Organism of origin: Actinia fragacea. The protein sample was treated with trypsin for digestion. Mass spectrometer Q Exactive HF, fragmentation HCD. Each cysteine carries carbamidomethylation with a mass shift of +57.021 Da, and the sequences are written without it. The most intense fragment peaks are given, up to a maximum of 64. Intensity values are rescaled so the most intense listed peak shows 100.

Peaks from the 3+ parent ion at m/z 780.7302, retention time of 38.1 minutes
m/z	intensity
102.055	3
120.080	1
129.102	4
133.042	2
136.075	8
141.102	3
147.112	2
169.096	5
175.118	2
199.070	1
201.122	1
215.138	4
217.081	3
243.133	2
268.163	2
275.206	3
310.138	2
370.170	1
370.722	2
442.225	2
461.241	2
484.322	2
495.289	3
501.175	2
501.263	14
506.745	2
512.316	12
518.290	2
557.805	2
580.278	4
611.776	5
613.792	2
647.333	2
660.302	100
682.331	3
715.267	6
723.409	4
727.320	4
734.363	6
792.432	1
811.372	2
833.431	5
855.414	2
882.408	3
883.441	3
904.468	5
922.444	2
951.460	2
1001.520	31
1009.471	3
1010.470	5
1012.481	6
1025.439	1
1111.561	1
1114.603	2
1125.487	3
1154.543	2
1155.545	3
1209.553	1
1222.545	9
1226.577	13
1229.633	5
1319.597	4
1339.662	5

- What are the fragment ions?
  1001.520 y9+, 501.263 y9++, 1226.577 b11+, 512.316 b5+, 734.363 y6+, 715.267 PNCEVD internal, 1012.481 b9+, 904.468 y8+, 169.096 b2-NH3+, 833.431 y7+, 1229.633 y11+, 1339.662 b12+, 129.102 y1-H2O+, 723.409 b7+, 102.055 E immonium, 883.441 b8+, 275.206 y2+, 495.289 b5-NH3+, 501.175 PNCE internal, 1114.603 y10+, 147.112 y1+, 613.792 b11++, 484.322 a5+, 518.290 y4+, 647.333 y5+, 133.042 C(cam) immonium, 442.225 b8++, 557.805 y10++, 506.745 b9++, 268.163 b3-NH3+, 1209.553 b11-NH3+

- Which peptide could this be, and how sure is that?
  - KGVNLPNCEVDLPAVSEQDKK | high